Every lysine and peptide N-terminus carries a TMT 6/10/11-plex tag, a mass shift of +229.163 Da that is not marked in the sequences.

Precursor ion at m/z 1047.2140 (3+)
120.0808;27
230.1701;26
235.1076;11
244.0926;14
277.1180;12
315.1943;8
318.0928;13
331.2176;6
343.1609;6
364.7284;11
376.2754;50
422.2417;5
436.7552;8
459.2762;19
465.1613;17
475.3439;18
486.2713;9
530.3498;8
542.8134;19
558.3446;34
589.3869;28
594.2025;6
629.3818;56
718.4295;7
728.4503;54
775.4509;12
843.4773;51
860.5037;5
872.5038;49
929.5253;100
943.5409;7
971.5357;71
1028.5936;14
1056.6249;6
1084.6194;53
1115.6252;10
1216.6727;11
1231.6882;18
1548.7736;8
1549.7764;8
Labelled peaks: 376.2754 -> y1+ +K, 475.3439 -> y2+ +V, 589.3869 -> y3+ +N, 718.4295 -> y4+ +E, 775.4509 -> y5+ +G, 872.5038 -> y6+ +P, 436.7552 -> y6++, 929.5253 -> y7+ +G, 1028.5936 -> y8+ +V, 1115.6252 -> y9+ +S, 1216.6727 -> y10+ +T, 331.2176 -> b1+ +T, 459.2762 -> b2+ +Q, 558.3446 -> b3+ +V, 629.3818 -> b4+ +A, 728.4503 -> b5+ +V, 843.4773 -> b6+ +D, 971.5357 -> b7+ +Q, 1084.6194 -> b8+ +L, 1231.6882 -> b9+ +F, 1548.7736 -> b12+ +SDD, 530.3498 -> a3+, 943.5409 -> a7+, 1056.6249 -> a8+, 235.1076 -> int(FS), 244.0926 -> int(DQ), 277.1180 -> int(FE), 318.0928 -> int(SDD), 343.1609 -> int(VDQ), 465.1613 -> int(FSDD), 120.0808 -> F immonium, 230.1701 -> cleaved tag, 1549.7764 -> b12+ iso1
Candidate sequences:
- TQVAVDQLFSDDFEVTSVGPGENVK, probability 0.99
Intensity explained: 93%
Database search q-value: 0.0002
Taxon: Drosophila melanogaster
Measured neutral mass: 3138.620 Da

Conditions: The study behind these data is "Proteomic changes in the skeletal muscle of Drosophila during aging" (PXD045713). Material from Drosophila melanogaster was analysed. Recorded for this sample: run type: fraction series; strain: w1118; material: thorax (skeletal muscle), male; mixed conditions: age 1 week and 8 weeks; fraction: 13. Protein digestion was performed with trypsin. Fragmentation was carried out by HCD, with Orbitrap Fusion as the instrument.